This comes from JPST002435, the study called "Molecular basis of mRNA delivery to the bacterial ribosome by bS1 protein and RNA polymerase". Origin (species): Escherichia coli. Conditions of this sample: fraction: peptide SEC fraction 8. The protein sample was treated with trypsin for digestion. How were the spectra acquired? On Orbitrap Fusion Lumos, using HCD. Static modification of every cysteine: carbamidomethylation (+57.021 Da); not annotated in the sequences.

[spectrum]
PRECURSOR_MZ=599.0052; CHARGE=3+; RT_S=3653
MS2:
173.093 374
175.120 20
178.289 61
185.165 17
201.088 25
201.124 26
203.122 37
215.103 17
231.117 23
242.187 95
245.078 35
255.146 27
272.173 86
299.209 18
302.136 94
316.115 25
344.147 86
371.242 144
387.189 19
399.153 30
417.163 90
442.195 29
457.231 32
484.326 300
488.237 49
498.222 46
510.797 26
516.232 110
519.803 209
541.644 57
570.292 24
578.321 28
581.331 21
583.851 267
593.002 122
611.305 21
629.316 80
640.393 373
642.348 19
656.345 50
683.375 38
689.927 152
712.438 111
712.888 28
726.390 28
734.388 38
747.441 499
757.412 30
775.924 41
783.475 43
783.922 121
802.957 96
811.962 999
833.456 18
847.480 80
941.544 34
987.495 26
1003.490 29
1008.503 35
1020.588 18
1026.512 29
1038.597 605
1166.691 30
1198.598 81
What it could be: {"TAEDVLKPGTADILVPR": 0.99}
PTMs: none
Elemental formula: C79H135N21O26
Theoretical neutral mass: 1793.9887 Da
Cleavages seen: 15 of 16
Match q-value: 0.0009
From protein: DNA-directed RNA polymerase subunit beta' (rpoC, P0A8T8)
Organism: Escherichia coli
Neutral mass: 1793.994 Da
Stretches of unproven order: G9-T10
Ions assigned:
m/z 811.96: y15^2
m/z 1038.60: y10
m/z 747.44: y14^2
m/z 173.09: b2
m/z 640.39: y12^2
m/z 484.33: y4
m/z 583.85: y11^2
m/z 519.80: y10^2
m/z 689.93: y13^2
m/z 371.24: y3
m/z 593.00: p-H2O^3
m/z 712.44: y6
m/z 516.23: b5
m/z 802.96: y15-H2O^2
m/z 242.19: int LK
m/z 302.14: b3
m/z 417.16: b4
m/z 344.15: int EDV
m/z 272.17: y2
m/z 1198.60: b12
m/z 847.48: y16^2
m/z 629.32: b6
m/z 541.64: y15^3
m/z 656.35: b13^2
m/z 488.24: a5
m/z 498.22: b5-H2O
m/z 783.48: y7
m/z 245.08: int ED
m/z 941.54: y9
m/z 457.23: int EDVL
m/z 757.41: b7
m/z 1166.69: y11
m/z 399.15: b4-H2O
m/z 442.20: int PGTAD
m/z 712.89: b14^2
m/z 255.15: y2-NH3
m/z 510.80: y10-H2O^2
m/z 316.12: int AED
m/z 201.09: int AE
m/z 611.31: b6-H2O
m/z 175.12: y1
m/z 299.21: y5^2
m/z 1020.59: y10-H2O
m/z 215.10: int DV